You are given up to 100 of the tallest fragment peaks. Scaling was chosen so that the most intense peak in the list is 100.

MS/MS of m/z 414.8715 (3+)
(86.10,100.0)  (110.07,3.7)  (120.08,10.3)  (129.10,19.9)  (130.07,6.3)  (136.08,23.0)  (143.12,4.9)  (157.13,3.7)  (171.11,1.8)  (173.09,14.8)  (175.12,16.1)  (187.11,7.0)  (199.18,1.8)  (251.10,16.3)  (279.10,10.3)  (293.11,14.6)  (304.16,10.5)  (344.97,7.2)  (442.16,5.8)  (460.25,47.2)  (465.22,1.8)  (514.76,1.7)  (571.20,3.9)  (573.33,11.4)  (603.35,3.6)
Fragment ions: [(86.10, "Imm-L/I"), (136.08, "Imm-Y"), (143.12, "internal-LG-CO"), (171.11, "internal-LG"), (175.12, "y1"), (251.10, "a2"), (279.10, "b2"), (293.11, "internal-YE"), (304.16, "y2"), (442.16, "b3"), (460.25, "y4"), (571.20, "b4"), (573.33, "y5")]
Best candidate: DYYEVLGVER
Probability correct: 99%
Chemical formula: C56H83N13O19
Monoisotopic mass: 1241.5928 Da
Error: -0.1 ppm
Share of listed intensity explained: 76%
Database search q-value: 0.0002
Source protein: Chaperone protein DnaJ (dnaJ, Q88DU3)
Protein positions: 5-14
Protein's organism: Pseudomonas putida
Stretches of unproven order: D1-Y2, G7-V8

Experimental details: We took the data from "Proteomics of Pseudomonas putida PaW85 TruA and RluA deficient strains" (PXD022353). Species sampled: Pseudomonas putida KT2440. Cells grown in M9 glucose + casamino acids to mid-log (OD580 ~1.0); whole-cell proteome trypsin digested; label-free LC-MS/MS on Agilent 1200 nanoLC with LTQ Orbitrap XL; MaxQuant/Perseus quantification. The sample: strain: PaW85 (KT2440 isogenic); material: whole cells; genotype: rluA deletion; medium: M9 glucose + casamino acids; time: mid-log phase. Proteins were proteolysed with trypsin. Source instrument: LTQ Orbitrap XL.